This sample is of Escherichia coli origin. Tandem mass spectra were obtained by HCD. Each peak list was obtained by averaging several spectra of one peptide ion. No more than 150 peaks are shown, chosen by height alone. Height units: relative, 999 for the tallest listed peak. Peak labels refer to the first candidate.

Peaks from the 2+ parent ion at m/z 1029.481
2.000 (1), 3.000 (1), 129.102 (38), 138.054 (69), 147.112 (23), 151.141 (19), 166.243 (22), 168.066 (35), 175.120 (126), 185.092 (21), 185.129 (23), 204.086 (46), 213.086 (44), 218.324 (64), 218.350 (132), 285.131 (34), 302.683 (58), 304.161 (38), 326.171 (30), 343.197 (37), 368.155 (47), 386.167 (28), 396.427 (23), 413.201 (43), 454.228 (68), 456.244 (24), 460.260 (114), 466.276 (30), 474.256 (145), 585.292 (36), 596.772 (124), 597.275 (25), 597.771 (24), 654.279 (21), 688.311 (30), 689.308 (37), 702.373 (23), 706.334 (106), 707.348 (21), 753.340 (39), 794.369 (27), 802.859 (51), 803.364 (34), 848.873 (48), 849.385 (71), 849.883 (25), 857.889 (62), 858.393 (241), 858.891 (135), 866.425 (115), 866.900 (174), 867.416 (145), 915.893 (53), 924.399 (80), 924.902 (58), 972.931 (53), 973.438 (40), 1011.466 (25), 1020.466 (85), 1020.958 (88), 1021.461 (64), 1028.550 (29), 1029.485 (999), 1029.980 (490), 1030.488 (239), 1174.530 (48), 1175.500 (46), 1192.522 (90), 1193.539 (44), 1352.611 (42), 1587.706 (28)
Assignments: y1 at 175.120, y2 at 304.161, y3 at 460.260, y5 at 706.334, y10 at 1192.522, y10++ at 596.772, y11++ at 654.279, y14++ at 802.859, y15++ at 866.900, y16++ at 924.399, y17++ at 972.931, b3 at 326.171, b4 at 454.228, b8 at 866.425, b13 at 1352.611, y5-H2O at 688.311, y5-NH3 at 689.308, y10-H2O at 1174.530, y10-NH3 at 1175.500, y14-NH3 at 1587.706, y14-NH3++ at 794.369, y15-H2O++ at 857.889, y15-NH3++ at 858.393, y16-NH3++ at 915.893, b8-NH3 at 849.385, precursor-H2O++ at 1020.466, precursor++ at 1029.485, internal PS at 185.092, internal PD at 213.086, internal PSLD at 413.201, y10++ 13C at 597.275, y10++ 13C2 at 597.771, y5 13C at 707.348, y14++ 13C at 803.364, y15-NH3++ 13C at 858.891, y15++ 13C at 867.416, y16++ 13C at 924.902, y17++ 13C at 973.438, precursor-H2O++ 13C at 1020.958, precursor-H2O++ 13C2 at 1021.461, precursor++ 13C at 1029.980, precursor++ 13C2 at 1030.488, y10 13C at 1193.539
Possible identities:
1. IPDQPSLDGNTVDMDRER	99%
Intensity explained: 80% | Protein: Flagellar basal body rod protein FlgB (flgB, P0ABW9) | Stretches of unproven order: P5-L7, G9-D13, M14-D15